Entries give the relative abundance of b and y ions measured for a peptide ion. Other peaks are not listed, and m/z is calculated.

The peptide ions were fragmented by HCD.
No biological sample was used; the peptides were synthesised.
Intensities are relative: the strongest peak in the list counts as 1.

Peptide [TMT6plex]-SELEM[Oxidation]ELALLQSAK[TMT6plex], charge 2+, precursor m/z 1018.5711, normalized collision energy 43
[317.2022, 0.42] <b1>
[376.2757, 0.53] <y1>
[446.2448, 1.00] <b2>
[447.3128, 0.31] <y2>
[534.3448, 0.47] <y3>
[559.3289, 0.45] <b3>
[662.4034, 0.34] <y4>
[688.3715, 0.78] <b4>
[775.4875, 0.29] <y5>
[835.4069, 0.08] <b5>
[888.5716, 0.16] <y6>
[959.6087, 0.12] <y7>
[964.4495, 0.11] <b6>
[1072.6927, 0.06] <y8>
[1148.5707, 0.05] <b8>

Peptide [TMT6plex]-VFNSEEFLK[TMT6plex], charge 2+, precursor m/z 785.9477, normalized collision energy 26
[329.2386, 1.00] <b1>
[376.2757, 0.71] <y1>
[476.3070, 0.35] <b2>
[489.3598, 0.25] <y2>
[590.3500, 0.26] <b3>
[636.4282, 0.45] <y3>
[677.3820, 0.16] <b4>
[765.4708, 0.31] <y4>
[806.4246, 0.29] <b5>
[894.5134, 0.15] <y5>
[935.4672, 0.40] <b6>
[981.5454, 0.29] <y6>
[1082.5356, 0.29] <b7>
[1095.5884, 0.31] <y7>
[1195.6196, 0.36] <b8>
[1242.6567, 0.85] <y8>

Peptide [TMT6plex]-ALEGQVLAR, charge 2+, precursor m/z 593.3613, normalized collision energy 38
[175.1190, 1.00] <y1>
[246.1561, 0.10] <y2>
[301.2073, 0.50] <b1>
[359.2401, 0.08] <y3>
[414.2914, 0.24] <b2>
[458.3085, 0.06] <y4>
[543.3340, 0.39] <b3>
[586.3671, 0.04] <y5>
[600.3555, 0.15] <b4>
[643.3886, 0.43] <y6>
[728.4140, 0.82] <b5>
[772.4312, 0.18] <y7>
[827.4824, 0.54] <b6>
[885.5153, 0.25] <y8>
[940.5665, 0.19] <b7>
[1011.6036, 0.12] <b8>

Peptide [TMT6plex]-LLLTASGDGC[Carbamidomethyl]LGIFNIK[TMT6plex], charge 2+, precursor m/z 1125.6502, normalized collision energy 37
[343.2543, 0.99] <b1>
[376.2757, 0.84] <y1>
[456.3383, 1.00] <b2>
[489.3598, 0.33] <y2>
[569.4224, 0.75] <b3>
[603.4027, 0.33] <y3>
[670.4701, 0.36] <b4>
[741.5072, 0.19] <b5>
[750.4711, 0.54] <y4>
[828.5392, 0.20] <b6>
[863.5552, 0.06] <y5>
[920.5767, 0.28] <y6>
[1000.5876, 0.21] <b8>
[1033.6608, 0.08] <y7>
[1193.6914, 0.06] <y8>
[1217.6398, 0.10] <b10>
[1250.7129, 0.19] <y9>

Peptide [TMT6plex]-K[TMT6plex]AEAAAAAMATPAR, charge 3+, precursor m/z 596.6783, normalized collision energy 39
[175.1190, 0.44] <y1>
[294.2177, 0.11] <b1++>
[329.7362, 0.07] <b2++>
[343.2088, 0.11] <y3>
[394.2575, 0.60] <b3++>
[429.7761, 0.49] <b4++>
[444.2565, 0.10] <y4>
[465.2946, 0.71] <b5++>
[500.8132, 0.67] <b6++>
[515.2936, 0.33] <y5>
[536.3318, 0.81] <b7++>
[571.8503, 1.00] <b8++>
[637.3705, 0.37] <b9++>
[646.3341, 0.20] <y6>
[672.8891, 0.17] <b10++>
[717.3712, 0.23] <y7>
[723.4130, 0.06] <b11++>
[787.5078, 0.04] <b3>
[788.4083, 0.20] <y8>
[807.4579, 0.07] <b13++>
[859.4454, 0.16] <y9>
[930.4825, 0.10] <y10>
[1001.5197, 0.11] <y11>
[1201.5994, 0.09] <y13>

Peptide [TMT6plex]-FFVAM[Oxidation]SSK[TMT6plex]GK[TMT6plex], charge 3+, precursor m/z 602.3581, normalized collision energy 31
[376.2757, 0.31] <y1>
[377.2386, 0.99] <b1>
[395.7812, 0.38] <y3++>
[433.2972, 0.59] <y2>
[439.2972, 0.87] <y4++>
[482.8132, 0.56] <y5++>
[524.3070, 0.78] <b2>
[556.3309, 0.24] <y6++>
[591.8495, 0.54] <y7++>
[623.3754, 0.72] <b3>
[641.3837, 0.37] <y8++>
[686.8886, 0.24] <b8++>
[694.4125, 0.44] <b4>
[714.9179, 1.00] <y9++>
[790.5551, 0.10] <y3>
[841.4479, 0.07] <b5>
[877.5871, 0.09] <y4>
[928.4800, 0.06] <b6>
[964.6191, 0.19] <y5>
[1015.5120, 0.06] <b7>
[1182.6917, 0.04] <y7>
[1428.8285, 0.15] <y9>
[1429.7914, 0.13] <b9>

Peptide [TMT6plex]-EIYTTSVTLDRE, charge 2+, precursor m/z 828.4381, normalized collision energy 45
[148.0604, 0.01] <y1>
[304.1616, 0.59] <y2>
[359.2128, 1.00] <b1>
[419.1885, 0.05] <y3>
[472.2969, 0.44] <b2>
[532.2725, 0.03] <y4>
[633.3203, 0.06] <y5>
[635.3602, 0.27] <b3>
[732.3887, 0.03] <y6>
[736.4079, 0.15] <b4>
[837.4556, 0.11] <b5>
[924.4876, 0.11] <b6>
[1021.5161, 0.03] <y9>
[1124.6036, 0.02] <b8>
[1184.5793, 0.03] <y10>
[1297.6635, 0.03] <y11>
[1352.7147, 0.01] <b10>

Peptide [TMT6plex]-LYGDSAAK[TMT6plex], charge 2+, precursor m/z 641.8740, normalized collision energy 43
[343.2543, 0.97] <b1>
[376.2757, 0.94] <y1>
[447.3128, 0.46] <y2>
[506.3176, 0.31] <b2>
[518.3500, 0.25] <y3>
[563.3391, 0.13] <b3>
[605.3820, 0.98] <y4>
[678.3660, 1.00] <b4>
[720.4089, 0.19] <y5>
[765.3980, 0.22] <b5>
[777.4304, 0.32] <y6>
[836.4351, 0.23] <b6>
[907.4723, 0.19] <b7>
[940.4937, 0.22] <y7>

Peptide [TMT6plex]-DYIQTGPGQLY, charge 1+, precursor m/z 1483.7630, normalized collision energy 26
[345.1971, 0.06] <b1>
[508.2605, 0.14] <b2>
[577.2980, 0.12] <y5>
[621.3445, 0.38] <b3>
[634.3195, 0.10] <y6>
[735.3672, 0.13] <y7>
[749.4031, 0.75] <b4>
[850.4508, 1.00] <b5>
[863.4258, 0.21] <y8>
[907.4723, 0.75] <b6>
[976.5098, 0.03] <y9>
[1004.5250, 0.05] <b7>
[1061.5465, 0.18] <b8>
[1139.5731, 0.06] <y10>
[1189.6051, 0.83] <b9>
[1302.6891, 0.93] <b10>

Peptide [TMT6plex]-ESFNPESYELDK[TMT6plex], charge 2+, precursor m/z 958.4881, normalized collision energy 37
[359.2128, 0.42] <b1>
[376.2757, 1.00] <y1>
[446.2448, 0.42] <b2>
[491.3027, 0.23] <y2>
[593.3132, 0.34] <b3>
[604.3867, 0.26] <y3>
[662.3351, 0.08] <y9++>
[707.3562, 0.75] <b4>
[733.4293, 0.16] <y4>
[804.4089, 0.05] <b5>
[896.4927, 0.12] <y5>
[933.4515, 0.17] <b6>
[983.5247, 0.19] <y6>
[1020.4836, 0.11] <b7>
[1112.5673, 0.04] <y7>
[1183.5469, 0.04] <b8>
[1209.6200, 0.33] <y8>
[1312.5895, 0.10] <b9>
[1323.6630, 0.06] <y9>
[1425.6736, 0.03] <b10>
[1470.7314, 0.02] <y10>
[1540.7004, 0.09] <b11>
[1557.7634, 0.04] <y11>

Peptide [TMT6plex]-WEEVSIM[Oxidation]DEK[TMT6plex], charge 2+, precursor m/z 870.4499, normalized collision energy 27
[376.2757, 0.32] <y1>
[416.2495, 0.29] <b1>
[505.3183, 1.00] <y2>
[545.2921, 0.29] <b2>
[620.3453, 0.12] <y3>
[674.3347, 0.29] <b3>
[767.3807, 0.16] <y4>
[773.4031, 0.39] <b4>
[860.4351, 0.16] <b5>
[880.4647, 0.09] <y5>
[967.4968, 0.21] <y6>
[973.5192, 0.13] <b6>
[1066.5652, 0.11] <y7>
[1120.5546, 0.02] <b7>
[1195.6078, 0.08] <y8>
[1235.5815, 0.23] <b8>
[1324.6504, 0.07] <y9>
[1364.6241, 0.04] <b9>

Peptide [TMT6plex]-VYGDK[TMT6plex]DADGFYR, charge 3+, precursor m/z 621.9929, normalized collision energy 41
[175.1190, 0.55] <y1>
[329.2386, 0.34] <b1>
[338.1823, 0.06] <y2>
[492.3019, 0.08] <b2>
[511.3078, 0.05] <b5++>
[542.2722, 1.00] <y4>
[549.3234, 0.04] <b3>
[568.8212, 0.19] <b6++>
[600.8141, 0.13] <y8++>
[604.3398, 0.04] <b7++>
[657.2991, 0.03] <y5>
[658.3276, 0.04] <y9++>
[661.8533, 0.33] <b8++>
[664.3503, 0.25] <b4>
[686.8384, 0.04] <y10++>
[690.3640, 0.19] <b9++>
[728.3362, 0.38] <y6>
[763.8982, 0.03] <b10++>
[768.3701, 0.09] <y11++>
[843.3632, 0.04] <y7>
[845.4299, 0.07] <b11++>

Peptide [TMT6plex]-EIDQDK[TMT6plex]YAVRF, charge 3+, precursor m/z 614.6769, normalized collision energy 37
[166.0863, 0.09] <y1>
[322.1874, 0.07] <y2>
[359.2128, 0.29] <b1>
[421.2558, 0.04] <y3>
[472.2969, 0.20] <b2>
[492.2929, 0.07] <y4>
[506.8107, 0.70] <y6++>
[564.3242, 0.05] <y7++>
[587.3238, 1.00] <b3>
[594.3373, 0.59] <b6++>
[628.3535, 0.70] <y8++>
[655.3562, 0.12] <y5>
[675.8689, 0.43] <b7++>
[685.8669, 0.12] <y9++>
[711.3875, 0.61] <b8++>
[715.3824, 0.08] <b4>
[742.4089, 0.18] <y10++>
[760.9217, 0.36] <b9++>
[830.4093, 0.66] <b5>